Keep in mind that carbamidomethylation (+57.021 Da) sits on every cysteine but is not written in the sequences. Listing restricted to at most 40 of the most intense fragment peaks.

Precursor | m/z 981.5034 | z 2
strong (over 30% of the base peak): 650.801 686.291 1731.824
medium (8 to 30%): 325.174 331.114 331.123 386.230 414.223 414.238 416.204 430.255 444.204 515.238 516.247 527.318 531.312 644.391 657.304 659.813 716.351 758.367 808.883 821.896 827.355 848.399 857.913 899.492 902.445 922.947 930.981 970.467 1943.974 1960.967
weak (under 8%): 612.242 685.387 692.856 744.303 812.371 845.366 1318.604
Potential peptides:
1. TNDIAGDGTTTATVLTQAIV (fairly high, 90%)
Modified residues: none
Calculated monoisotopic mass: 1960.9953 Da
Explained intensity: 35%
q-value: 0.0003
Termini: one end was not made by the enzyme
Assignments:
* 331.123 = b3
* 430.255 = y4
* 444.204 = b4
* 515.238 = b5
* 531.312 = y5
* 644.391 = y6
* 744.303 = b8
* 827.355 = b9-H2O
* 845.366 = b9
* 1318.604 = b14
* 1731.824 = b18

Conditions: Digestion: trypsin.